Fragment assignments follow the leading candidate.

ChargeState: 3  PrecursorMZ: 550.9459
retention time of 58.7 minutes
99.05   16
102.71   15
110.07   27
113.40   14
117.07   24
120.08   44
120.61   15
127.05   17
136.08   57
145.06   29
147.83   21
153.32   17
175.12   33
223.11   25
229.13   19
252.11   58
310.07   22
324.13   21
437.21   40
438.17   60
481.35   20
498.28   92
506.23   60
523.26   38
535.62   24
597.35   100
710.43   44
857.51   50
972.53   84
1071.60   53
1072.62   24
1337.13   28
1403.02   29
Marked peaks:
y1 +R 175.12
y4 +SVH 498.28
y5 +V 597.35
y6 +L 710.43
y7 +F 857.51
y8 +D 972.53
y9 +V 1071.60
b2 +GS 145.06
b2-H2O 127.05
a2 117.07
imm(H) 110.07
imm(F) 120.08
imm(Y) 136.08
Interpretation: GSGGASYVDFLVSVHR
Probability: 0.99
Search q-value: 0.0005 | Neutral mass: 1649.816 Da

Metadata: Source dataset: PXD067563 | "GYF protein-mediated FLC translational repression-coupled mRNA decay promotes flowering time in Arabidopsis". Sampled organism(s): Arabidopsis thaliana. Protease for the digest: trypsin. Instrument: Orbitrap Eclipse (fragmentation by HCD).